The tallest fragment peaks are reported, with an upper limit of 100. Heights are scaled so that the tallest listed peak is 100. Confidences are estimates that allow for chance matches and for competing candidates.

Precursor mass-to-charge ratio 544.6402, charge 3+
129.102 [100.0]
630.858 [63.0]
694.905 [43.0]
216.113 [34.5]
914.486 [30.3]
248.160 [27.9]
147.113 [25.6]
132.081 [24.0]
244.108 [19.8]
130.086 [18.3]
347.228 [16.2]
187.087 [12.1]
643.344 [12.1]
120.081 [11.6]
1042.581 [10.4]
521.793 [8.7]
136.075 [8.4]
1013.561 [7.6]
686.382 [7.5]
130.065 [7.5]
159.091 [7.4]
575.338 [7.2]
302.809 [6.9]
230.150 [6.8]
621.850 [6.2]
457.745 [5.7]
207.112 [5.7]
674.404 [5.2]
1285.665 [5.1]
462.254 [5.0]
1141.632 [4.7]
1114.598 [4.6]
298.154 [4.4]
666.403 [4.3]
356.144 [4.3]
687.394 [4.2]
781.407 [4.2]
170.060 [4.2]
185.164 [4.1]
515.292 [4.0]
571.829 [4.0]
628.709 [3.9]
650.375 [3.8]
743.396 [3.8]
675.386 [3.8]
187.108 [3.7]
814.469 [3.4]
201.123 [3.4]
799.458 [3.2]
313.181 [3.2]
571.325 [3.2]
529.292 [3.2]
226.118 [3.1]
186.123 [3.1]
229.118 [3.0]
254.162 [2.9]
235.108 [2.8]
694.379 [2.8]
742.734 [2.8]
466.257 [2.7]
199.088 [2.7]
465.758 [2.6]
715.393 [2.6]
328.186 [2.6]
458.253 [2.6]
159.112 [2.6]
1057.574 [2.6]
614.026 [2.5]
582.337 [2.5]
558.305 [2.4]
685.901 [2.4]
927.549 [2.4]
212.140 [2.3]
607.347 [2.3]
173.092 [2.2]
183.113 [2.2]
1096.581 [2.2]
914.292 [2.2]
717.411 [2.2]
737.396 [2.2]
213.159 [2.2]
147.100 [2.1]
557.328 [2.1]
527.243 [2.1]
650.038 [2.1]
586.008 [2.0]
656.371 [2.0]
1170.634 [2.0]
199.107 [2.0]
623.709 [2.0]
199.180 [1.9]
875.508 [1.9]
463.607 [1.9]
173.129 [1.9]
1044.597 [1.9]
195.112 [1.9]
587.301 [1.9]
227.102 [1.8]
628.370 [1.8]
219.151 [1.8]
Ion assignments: 147.113 = y1 | 248.160 = y2 | 347.228 = y3 | 462.254 = y4 | 575.338 = y5 | 674.404 = y6 | 582.337 = y9 2+ | 630.858 = y10 2+ | 694.905 = y11 2+ | 463.607 = y11 3+ | 244.108 = b2 | 313.181 = b5 2+ | 1057.574 = b8 | 529.292 = b8 2+ | 643.344 = b10 2+ | 743.396 = b12 2+ | 129.102 = y1-H2O | 130.086 = y1-NH3 | 230.150 = y2-H2O | 557.328 = y5-H2O | 621.850 = y10-H2O 2+ | 685.901 = y11-H2O 2+ | 607.347 = b5-H2O | 216.113 = a2 | 173.129 = int VT-CO | 183.113 = int VT-H2O | 185.164 = int VL-CO | 201.123 = int VT | 213.159 = int VL | 229.118 = int LD | 254.162 = int PR | 328.186 = int VLD | 799.458 = int PRWFVL | 120.081 = immonium F | 159.091 = immonium W
Leading candidate: GWKPRWFVLDVTK
How sure: high
Other possibilities: nothing close
Elemental formula: C80H118N20O17
Mass error: +0.2 ppm
Protein match: Myotubularin-related protein 13 (Sbf2, E9PXF8)
Location: 1782-1794
Taxon: Mus musculus
Observed mass: 1630.899 Da

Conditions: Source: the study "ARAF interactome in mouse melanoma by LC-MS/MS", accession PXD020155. Organism of origin: Mus musculus. Sample details: strain: NRAS-mutated mouse melanoma cells; material: cultured melanoma cells; medium: HAM F-12 with 10% fetal bovine serum; extract: anti-ARAF immunoprecipitation, on-bead tryptic digest. Enzyme: trypsin. Acquired on Q Exactive HF-X with HCD.